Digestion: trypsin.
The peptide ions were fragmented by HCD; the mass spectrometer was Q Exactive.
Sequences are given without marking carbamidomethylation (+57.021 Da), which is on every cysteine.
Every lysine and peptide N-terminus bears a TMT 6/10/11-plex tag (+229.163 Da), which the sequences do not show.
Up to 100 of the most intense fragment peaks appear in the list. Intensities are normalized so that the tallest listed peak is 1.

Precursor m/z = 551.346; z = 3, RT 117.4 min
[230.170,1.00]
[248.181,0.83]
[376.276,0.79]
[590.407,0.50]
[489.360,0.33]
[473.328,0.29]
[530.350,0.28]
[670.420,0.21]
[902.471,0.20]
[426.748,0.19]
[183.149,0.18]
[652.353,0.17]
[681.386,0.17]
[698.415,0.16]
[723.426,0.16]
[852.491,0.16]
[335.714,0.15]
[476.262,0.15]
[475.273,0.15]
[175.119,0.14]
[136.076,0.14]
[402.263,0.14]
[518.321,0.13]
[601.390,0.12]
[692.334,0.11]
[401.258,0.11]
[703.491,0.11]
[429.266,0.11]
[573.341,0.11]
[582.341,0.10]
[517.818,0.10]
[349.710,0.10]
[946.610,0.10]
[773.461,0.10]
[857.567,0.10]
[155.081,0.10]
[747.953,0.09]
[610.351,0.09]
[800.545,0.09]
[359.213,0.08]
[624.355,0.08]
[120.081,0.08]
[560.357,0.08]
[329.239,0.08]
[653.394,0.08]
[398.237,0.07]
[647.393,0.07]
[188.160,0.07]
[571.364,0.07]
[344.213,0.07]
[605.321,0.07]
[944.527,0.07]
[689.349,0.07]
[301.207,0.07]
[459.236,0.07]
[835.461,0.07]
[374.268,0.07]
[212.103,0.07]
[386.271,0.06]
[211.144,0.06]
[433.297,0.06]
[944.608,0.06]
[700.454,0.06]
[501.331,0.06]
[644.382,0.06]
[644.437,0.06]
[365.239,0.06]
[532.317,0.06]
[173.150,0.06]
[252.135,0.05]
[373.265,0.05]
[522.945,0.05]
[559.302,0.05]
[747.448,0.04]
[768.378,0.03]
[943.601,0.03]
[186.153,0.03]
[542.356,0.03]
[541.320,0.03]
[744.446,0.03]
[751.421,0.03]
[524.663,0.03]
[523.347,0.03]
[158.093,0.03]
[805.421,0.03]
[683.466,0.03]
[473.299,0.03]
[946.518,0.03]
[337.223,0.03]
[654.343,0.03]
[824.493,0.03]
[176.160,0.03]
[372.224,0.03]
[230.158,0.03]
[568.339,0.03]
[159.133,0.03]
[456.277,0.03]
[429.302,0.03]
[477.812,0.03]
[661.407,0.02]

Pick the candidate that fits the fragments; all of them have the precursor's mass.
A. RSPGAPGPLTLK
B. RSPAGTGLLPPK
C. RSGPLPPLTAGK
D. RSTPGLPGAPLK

Chosen: A (RSPGAPGPLTLK). Matched b and y ions: 16 for A, 8 for B, 4 for C and 5 for D.

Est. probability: 99%
Labelled peaks:
376.276 y(1)
489.360 y(2)
590.407 y(3)
703.491 y(4)
800.545 y(5)
857.567 y(6)
477.812 y(7)++
386.271 b(1)
473.299 b(2)
698.415 b(5)
349.710 b(5)++
398.237 b(6)++
852.491 b(7)
426.748 b(7)++
475.273 b(8)++
582.341 b(10)++
456.277 b(2)-NH3
610.351 b(4)-NH3
681.386 b(5)-NH3
835.461 b(7)-NH3
542.356 a(3)
670.420 a(5)
824.493 a(7)
252.135 internal PGP
230.170 cleaved tag